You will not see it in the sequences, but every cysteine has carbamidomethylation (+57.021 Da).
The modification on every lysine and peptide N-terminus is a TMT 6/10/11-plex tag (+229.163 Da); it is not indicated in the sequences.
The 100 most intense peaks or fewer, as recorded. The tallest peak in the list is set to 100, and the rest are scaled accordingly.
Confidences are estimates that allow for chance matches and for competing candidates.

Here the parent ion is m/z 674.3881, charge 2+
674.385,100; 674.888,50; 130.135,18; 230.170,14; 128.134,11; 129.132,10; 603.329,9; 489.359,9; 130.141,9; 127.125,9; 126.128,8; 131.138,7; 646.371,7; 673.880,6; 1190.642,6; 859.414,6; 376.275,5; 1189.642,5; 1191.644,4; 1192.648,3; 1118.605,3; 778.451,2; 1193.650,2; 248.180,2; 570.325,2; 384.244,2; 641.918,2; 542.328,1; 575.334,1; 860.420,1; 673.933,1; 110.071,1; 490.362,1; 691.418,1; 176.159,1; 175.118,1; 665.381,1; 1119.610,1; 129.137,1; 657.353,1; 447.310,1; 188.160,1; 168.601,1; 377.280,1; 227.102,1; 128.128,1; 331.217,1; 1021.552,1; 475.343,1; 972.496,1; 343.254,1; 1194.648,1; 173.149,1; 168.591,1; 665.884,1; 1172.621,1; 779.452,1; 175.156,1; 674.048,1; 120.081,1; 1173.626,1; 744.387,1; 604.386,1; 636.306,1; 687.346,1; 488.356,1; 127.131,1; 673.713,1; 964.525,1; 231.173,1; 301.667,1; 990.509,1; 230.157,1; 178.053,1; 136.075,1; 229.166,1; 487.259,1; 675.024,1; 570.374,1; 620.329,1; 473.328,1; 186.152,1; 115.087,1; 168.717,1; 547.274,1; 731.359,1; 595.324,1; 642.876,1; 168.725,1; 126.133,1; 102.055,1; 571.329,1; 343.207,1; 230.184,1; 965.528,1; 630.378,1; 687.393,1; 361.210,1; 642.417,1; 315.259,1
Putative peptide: PGWSSDLK
Est. probability: 99%
Could also be: none
Formula: C56[13C]8H100N12[15N]2O17
Theoretical neutral mass: 1346.7600 Da
Bonds covered: 7 of 7
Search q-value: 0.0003
Protein: Alpha-D-glucose phosphate-specific phosphoglucomutase (E8L03_07770, A0ABX6NGV3)
Measured neutral mass: 1346.762 Da
Order not shown by the fragments: none
Matched peaks: y1 +K = 376.275, y2 +L = 489.359, y3 +D = 604.386, y4 +S = 691.418, y5 +S = 778.451, y6 +W = 964.525, y7 +G = 1021.552, b2 +PG = 384.244, b3 +W = 570.325, b4 +S = 657.353, b5 +S = 744.387, b6 +D = 859.414, b7 +L = 972.496, a3 = 542.328, p-H2O^2 = 665.381, p^2 = 674.385, intact tag = 230.170, tag reporter = 126.128, tag reporter = 126.133, tag reporter = 127.125, tag reporter = 127.131, tag reporter = 128.128, tag reporter = 128.134, tag reporter = 129.132, tag reporter = 129.137, tag reporter = 130.135, tag reporter = 130.141, tag reporter = 131.138, intact tag 13C = 231.173, y1 13C = 377.280, y2 13C = 490.362, b3 13C = 571.329, p-H2O^2 13C = 665.884, p^2 13C = 674.888, y5 13C = 779.452, b6 13C = 860.420, y6 13C = 965.528

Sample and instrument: Sample species: Oceanidesulfovibrio marinus. Recorded for this sample: run type: fraction series; strain: CS1; material: cells. Cleaved with trypsin. Instrument: Q Exactive Plus (fragmentation by HCD).